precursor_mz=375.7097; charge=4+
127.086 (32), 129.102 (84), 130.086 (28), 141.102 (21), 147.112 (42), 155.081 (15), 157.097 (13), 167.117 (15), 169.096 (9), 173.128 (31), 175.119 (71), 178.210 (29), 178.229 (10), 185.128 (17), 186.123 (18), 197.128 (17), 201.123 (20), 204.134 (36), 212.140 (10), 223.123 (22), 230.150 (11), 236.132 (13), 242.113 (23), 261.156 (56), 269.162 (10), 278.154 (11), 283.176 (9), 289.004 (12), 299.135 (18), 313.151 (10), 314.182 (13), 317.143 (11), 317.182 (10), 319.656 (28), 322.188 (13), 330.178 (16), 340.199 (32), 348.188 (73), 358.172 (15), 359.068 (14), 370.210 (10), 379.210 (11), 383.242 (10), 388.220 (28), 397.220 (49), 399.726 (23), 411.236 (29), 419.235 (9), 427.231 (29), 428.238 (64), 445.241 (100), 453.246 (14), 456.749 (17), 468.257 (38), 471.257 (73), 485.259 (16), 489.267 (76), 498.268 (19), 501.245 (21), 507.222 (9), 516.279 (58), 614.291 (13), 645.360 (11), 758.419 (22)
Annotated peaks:
mz,ion
147.11,y1 +K
204.13,y2 +G
261.16,y3 +G
348.19,y4 +S
445.24,y5 +P
223.12,y5^2+
516.28,y6 +A
758.42,y7 +K(gg)
428.24,y8^2+ +P
456.75,y9^2+ +G
230.15,b2 +KT
317.18,b3 +S
388.22,b4 +A
489.27,b5 +T
645.36,b7 +VG
129.10,y1-18
130.09,y1-17
186.12,y2-18
330.18,y4-18
427.23,y5-18
498.27,y6-18
419.24,y8-18^2+
212.14,b2-18
370.21,b4-18
471.26,b5-18
236.13,b5-18^2+
127.09,int(GP-28)
141.10,int(AP-28)
155.08,int(GP)
157.10,int(VG)
169.10,int(AP)
173.13,int(TV-28)
201.12,int(TV)
242.11,int(PSG)
299.14,int(PSGG)
313.15,int(APSG)
314.18,int(K(gg)A)
340.20,int(PK(gg))
397.22,int(GPK(gg))
411.24,int(PK(gg)A)
468.26,int(GPK(gg)A)
Peptide: KTSATVGPK(gg)APSGGK (99%)
PTMs: a diglycine remnant of ubiquitin on K9 | Monoisotopic mass: 1498.8104 Da | Share of listed intensity explained: 76% | Bond coverage: 13 of 14 | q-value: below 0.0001 | From protein: Histone H2AX (H2AX, P16104) | Location: 120-134 | Protein's organism: Homo sapiens

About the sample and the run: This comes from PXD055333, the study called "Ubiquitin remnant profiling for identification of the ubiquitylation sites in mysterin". The biological material was derived from Homo sapiens. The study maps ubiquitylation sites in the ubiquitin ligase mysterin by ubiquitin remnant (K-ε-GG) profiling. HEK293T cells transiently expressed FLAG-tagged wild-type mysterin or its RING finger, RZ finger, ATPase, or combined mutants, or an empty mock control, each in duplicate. The proteins underwent trypsin digestion. Fragmentation was carried out by HCD, with Orbitrap Fusion Lumos as the instrument.